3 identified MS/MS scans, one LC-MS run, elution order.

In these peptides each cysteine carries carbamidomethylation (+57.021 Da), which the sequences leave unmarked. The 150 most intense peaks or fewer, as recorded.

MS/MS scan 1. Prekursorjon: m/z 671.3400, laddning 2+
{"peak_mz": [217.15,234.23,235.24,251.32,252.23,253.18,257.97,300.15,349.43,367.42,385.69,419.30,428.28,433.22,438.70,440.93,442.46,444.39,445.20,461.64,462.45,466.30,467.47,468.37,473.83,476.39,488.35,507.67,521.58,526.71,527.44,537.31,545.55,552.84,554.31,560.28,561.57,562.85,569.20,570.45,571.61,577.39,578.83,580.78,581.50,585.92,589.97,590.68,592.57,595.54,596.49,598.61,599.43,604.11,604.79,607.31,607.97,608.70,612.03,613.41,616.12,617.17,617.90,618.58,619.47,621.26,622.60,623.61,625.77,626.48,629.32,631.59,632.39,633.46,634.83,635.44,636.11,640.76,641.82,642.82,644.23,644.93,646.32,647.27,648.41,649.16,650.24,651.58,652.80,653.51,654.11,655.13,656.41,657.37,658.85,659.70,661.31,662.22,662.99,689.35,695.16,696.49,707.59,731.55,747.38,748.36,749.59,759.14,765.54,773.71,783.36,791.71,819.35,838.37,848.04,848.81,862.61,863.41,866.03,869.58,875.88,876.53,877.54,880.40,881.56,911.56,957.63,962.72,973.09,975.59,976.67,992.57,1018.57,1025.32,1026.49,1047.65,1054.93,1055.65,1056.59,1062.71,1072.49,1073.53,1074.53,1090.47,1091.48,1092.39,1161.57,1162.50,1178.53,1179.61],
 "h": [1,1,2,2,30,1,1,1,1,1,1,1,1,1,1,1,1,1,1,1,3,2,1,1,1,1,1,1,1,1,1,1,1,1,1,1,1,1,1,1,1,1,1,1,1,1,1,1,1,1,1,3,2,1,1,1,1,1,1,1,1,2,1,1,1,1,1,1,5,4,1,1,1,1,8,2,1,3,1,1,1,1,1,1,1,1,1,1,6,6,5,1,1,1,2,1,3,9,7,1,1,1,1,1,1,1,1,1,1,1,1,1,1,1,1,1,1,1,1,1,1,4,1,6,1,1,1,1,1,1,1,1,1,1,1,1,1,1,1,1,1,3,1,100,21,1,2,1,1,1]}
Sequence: GAGNR[Label:13C(6)]PGMEVDAR[Label:13C(6)]
Confidence: 90%
Monoisotopic mass: 1340.6658 Da | Species: Mus musculus
Identified fragments: 252.23 -> y2, 880.40 -> y8, 462.45 -> b5, 876.53 -> b9, 1090.47 -> b11, 1073.53 -> b11-NH3, 662.22 -> prec-H2O 2+, 877.54 -> b9 isotope, 881.56 -> y8 isotope, 1074.53 -> b11-NH3 isotope, 1091.48 -> b11 isotope

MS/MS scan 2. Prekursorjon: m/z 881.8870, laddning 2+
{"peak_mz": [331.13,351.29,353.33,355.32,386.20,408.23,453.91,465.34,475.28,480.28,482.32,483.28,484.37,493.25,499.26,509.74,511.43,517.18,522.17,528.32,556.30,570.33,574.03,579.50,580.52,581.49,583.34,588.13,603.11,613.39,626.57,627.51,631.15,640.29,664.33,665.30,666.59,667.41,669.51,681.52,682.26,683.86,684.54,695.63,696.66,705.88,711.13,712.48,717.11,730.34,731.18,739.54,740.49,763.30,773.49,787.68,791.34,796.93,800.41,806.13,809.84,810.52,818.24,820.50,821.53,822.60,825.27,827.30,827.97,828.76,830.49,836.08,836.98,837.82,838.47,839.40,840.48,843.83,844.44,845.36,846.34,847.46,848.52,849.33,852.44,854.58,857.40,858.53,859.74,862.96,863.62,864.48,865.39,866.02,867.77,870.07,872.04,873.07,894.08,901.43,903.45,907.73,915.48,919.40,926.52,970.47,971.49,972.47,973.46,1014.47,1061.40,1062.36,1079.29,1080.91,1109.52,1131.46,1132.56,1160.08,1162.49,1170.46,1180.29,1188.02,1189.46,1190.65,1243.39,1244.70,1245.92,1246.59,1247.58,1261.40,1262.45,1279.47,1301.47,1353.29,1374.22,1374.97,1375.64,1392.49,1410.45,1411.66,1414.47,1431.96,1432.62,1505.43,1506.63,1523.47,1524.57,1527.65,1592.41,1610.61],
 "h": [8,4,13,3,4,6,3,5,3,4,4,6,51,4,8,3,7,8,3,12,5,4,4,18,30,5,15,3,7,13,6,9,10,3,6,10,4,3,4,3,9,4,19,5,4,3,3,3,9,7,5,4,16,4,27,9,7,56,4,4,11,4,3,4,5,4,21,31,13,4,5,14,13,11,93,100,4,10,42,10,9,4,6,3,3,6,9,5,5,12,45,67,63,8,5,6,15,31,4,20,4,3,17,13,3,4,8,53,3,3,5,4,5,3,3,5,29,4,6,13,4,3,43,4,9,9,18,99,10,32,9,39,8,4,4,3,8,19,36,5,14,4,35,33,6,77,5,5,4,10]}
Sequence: LGCGEGGCGACTVMISK[Label:13C(6)]
Confidence: 99%
Monoisotopic mass: 1761.7614 Da | Species: Mus musculus
Identified fragments: 353.33 -> y3, 484.37 -> y4, 583.34 -> y5, 684.54 -> y6, 844.44 -> y7, 915.48 -> y8, 972.47 -> y9, 1132.56 -> y10, 1189.46 -> y11, 1246.59 -> y12, 1375.64 -> y13, 1432.62 -> y14, 796.93 -> y15 2+, 825.27 -> y16 2+, 331.13 -> b3, 517.18 -> b5, 631.15 -> b7, 791.34 -> b8, 919.40 -> b10, 1079.29 -> b11, 1279.47 -> b13, 1410.45 -> b14, 1523.47 -> b15, 1610.61 -> b16, 499.26 -> b5-H2O, 556.30 -> b6-H2O, 1061.40 -> b11-H2O, 1162.49 -> b12-H2O, 1261.40 -> b13-H2O, 1392.49 -> b14-H2O, 763.30 -> a8, 873.07 -> prec-H2O 2+, 845.36 -> y7 isotope, 973.46 -> y9 isotope, 1062.36 -> b11-H2O isotope, 1190.65 -> y11 isotope, 1247.58 -> y12 isotope, 1262.45 -> b13-H2O isotope, 1524.57 -> b15 isotope

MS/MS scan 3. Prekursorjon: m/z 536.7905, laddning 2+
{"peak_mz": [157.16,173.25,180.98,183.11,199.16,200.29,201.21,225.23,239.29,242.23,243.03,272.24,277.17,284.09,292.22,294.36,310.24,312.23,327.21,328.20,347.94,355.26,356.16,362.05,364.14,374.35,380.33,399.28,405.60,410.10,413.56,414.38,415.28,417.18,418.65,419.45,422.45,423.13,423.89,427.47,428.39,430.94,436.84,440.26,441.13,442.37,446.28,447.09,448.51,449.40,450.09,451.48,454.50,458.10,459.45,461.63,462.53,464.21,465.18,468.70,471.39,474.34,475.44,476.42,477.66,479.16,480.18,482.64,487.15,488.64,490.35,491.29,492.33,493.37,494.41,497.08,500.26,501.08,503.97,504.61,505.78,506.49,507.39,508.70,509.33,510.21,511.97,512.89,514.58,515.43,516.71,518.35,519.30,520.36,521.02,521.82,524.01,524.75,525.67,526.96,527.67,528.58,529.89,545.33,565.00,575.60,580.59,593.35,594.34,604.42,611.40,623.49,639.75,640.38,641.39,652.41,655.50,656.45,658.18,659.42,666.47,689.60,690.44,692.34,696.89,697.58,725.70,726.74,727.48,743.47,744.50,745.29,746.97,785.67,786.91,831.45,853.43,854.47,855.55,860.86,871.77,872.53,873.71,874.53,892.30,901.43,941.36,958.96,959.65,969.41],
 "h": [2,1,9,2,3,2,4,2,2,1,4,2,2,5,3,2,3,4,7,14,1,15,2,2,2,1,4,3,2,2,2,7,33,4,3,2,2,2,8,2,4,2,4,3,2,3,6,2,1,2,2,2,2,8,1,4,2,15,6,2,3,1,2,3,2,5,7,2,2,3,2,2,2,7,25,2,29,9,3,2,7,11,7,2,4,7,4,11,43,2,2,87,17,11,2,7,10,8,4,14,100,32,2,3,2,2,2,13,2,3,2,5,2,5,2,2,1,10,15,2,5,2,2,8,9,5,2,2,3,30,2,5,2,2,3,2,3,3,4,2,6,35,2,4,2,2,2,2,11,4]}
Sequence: LSESQLSFR[Label:13C(6)]
Confidence: 99%
Monoisotopic mass: 1071.5656 Da | Species: Mus musculus
Identified fragments: 180.98 -> y1, 328.20 -> y2, 415.28 -> y3, 656.45 -> y5, 743.47 -> y6, 872.53 -> y7, 959.65 -> y8, 201.21 -> b2, 417.18 -> b4, 545.33 -> b5, 658.18 -> b6, 745.29 -> b7, 312.23 -> b3-H2O, 399.28 -> b4-H2O, 640.38 -> b6-H2O, 727.48 -> b7-H2O, 874.53 -> b8-H2O, 527.67 -> prec-H2O 2+, 744.50 -> y6 isotope, 873.71 -> y7 isotope

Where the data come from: Derived from Mus musculus. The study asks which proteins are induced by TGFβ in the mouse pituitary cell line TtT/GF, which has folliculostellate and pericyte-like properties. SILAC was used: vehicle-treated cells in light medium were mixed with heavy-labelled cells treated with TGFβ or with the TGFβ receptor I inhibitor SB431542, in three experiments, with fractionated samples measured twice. The digesting enzyme was trypsin. Spectrometer: LTQ Orbitrap. Expect fragment mass errors of up to 0.5 m/z.